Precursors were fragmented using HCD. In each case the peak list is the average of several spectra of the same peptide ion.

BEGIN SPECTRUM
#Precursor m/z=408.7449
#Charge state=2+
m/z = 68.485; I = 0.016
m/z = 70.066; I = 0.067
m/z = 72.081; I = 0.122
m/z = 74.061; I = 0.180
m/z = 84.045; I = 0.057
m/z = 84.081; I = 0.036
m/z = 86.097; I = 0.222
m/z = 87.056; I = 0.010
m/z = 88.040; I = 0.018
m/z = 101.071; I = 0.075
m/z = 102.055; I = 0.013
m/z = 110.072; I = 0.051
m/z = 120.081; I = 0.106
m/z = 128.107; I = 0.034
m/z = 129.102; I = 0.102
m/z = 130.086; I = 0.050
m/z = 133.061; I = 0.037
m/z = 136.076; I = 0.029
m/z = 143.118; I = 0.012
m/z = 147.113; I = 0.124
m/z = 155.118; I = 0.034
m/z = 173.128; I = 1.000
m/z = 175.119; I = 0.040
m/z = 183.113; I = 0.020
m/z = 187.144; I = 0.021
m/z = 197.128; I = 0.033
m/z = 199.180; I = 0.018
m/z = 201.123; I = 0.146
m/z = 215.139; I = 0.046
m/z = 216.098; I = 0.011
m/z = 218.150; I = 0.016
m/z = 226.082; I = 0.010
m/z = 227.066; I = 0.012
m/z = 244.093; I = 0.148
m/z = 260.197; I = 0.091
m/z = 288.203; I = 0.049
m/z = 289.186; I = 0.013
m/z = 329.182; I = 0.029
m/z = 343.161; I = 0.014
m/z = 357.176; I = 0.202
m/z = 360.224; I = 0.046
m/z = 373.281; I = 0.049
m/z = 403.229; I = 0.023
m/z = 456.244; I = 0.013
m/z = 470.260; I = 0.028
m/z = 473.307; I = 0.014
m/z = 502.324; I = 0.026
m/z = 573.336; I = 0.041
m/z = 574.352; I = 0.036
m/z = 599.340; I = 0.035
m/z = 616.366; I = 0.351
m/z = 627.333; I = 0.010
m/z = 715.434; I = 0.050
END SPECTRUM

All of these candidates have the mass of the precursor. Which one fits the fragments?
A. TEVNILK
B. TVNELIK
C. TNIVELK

B, that is, TVNELIK. Matched ions (b and y): 4 for A, 7 for B and 5 for C.

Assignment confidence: 0.99
Matched peaks: 147.113 is y1 +K, 260.197 is y2 +I, 373.281 is y3 +L, 502.324 is y4 +E, 616.366 is y5 +N, 715.434 is y6 +V, 201.123 is b2 +TV, 129.102 is y1-H2O, 130.086 is y1-NH3, 599.340 is y5-NH3, 183.113 is b2-H2O, 74.061 is a1, 173.128 is a2, 216.098 is int. NE-CO, 226.082 is int. NE-H2O, 244.093 is int. NE, 343.161 is int. VNE, 357.176 is int. NEL, 456.244 is int. VNEL, 470.260 is int. NELI, 72.081 is imm(V), 84.045 is imm(E-H2O), 84.081 is imm(K-NH3), 86.097 is imm(L/I), 87.056 is imm(N), 102.055 is imm(E)